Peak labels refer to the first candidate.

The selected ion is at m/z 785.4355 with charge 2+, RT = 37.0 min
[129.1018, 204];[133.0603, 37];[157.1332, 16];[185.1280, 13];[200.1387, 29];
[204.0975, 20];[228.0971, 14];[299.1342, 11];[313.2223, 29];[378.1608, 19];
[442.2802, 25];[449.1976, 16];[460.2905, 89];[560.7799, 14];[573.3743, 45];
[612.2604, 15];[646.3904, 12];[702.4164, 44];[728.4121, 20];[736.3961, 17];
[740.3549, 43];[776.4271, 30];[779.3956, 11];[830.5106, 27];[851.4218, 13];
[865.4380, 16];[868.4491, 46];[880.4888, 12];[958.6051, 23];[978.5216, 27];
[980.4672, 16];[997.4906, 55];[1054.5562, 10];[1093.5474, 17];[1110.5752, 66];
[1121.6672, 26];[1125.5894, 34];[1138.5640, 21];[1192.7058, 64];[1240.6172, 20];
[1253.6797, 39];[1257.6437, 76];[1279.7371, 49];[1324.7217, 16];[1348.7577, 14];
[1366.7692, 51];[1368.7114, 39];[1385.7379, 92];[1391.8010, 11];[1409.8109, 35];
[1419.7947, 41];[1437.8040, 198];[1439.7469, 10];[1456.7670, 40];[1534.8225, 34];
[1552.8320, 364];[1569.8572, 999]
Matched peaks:
mz,ion
133.06,y1 +N
204.10,y2 +A
378.16,y4 +SS
449.20,y5 +A
612.26,y6 +Y
740.35,y7 +K
868.45,y8 +K
997.49,y9 +E
1110.58,y10 +L
1257.64,y11 +F
1385.74,y12 +K
1456.77,y13 +A
185.13,b2 +LA
313.22,b3 +K
460.29,b4 +F
573.37,b5 +L
702.42,b6 +E
830.51,b7 +K
958.61,b8 +K
1121.67,b9 +Y
1192.71,b10 +A
1279.74,b11 +S
1366.77,b12 +S
1437.80,b13 +A
851.42,y8-NH3
980.47,y9-NH3
1093.55,y10-NH3
1240.62,y11-NH3
1368.71,y12-NH3
1439.75,y13-NH3
442.28,b4-H2O
1348.76,b12-H2O
1419.79,b13-H2O
157.13,a2
1409.81,a13
776.43,precursor-H2O²⁺
1569.86,precursor
200.14,internal AK
Peptide: LAKFLEKKYASSAN
Probability: 99%
Lower-ranked matches: none close
Modified residues: none
Molecular formula: C72H116N18O21
Calculated mass: 1568.8562 Da
Precursor error: +0.1 ppm
Bond coverage: 13 of 13
Stretches of unproven order: none

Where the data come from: Species in the dataset: Homo sapiens and Human immunodeficiency virus 1. Sample conditions: strain: CD4.221-C*12:02; material: B lymphoblastoid cells; treatment: HIV-1 NL4-3 infection; genotype: virus wild type; time: 3 days post infection; extract: HLA class I peptides (W6/32 immunoprecipitation); fraction: even fraction pool. Digestion: none; peptides measured without protease treatment. Data were collected on Q Exactive HF.